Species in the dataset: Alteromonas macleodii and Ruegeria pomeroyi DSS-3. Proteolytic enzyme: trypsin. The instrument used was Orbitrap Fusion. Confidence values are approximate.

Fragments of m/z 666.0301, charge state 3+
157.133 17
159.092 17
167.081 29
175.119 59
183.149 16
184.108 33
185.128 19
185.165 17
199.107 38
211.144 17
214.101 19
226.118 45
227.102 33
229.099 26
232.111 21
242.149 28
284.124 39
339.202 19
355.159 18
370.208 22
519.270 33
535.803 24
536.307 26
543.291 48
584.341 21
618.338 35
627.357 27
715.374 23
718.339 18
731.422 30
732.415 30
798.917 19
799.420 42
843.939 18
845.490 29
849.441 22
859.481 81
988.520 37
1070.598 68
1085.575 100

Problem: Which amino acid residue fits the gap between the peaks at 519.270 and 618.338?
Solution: The difference is 99.068, which corresponds to valine (V), residue mass 99.068.

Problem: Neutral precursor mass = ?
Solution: (m/z − 1.00728) × 3 = 1995.068 Da.

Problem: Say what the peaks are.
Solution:
1085.575 → y10
859.481 → y8
175.119 → y1
543.291 → y10^2
284.124 → internal PEG
988.520 → y9
618.338 → y5
519.270 → y4
731.422 → y6
242.149 → b2
370.208 → b3
584.341 → b5
355.159 → internal PEGA

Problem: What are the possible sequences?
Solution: LQQLTPMVPEGALVC[Carbamidomethyl]AIR, probability 0.99

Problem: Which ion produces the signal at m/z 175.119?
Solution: What appears at m/z 175.119 is y1, namely the last residue (R), charge 1+.

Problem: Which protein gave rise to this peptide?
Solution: Allophanate hydrolase family protein (SPO3661, Q5LMA2, Ruegeria pomeroyi), residues 161 to 178.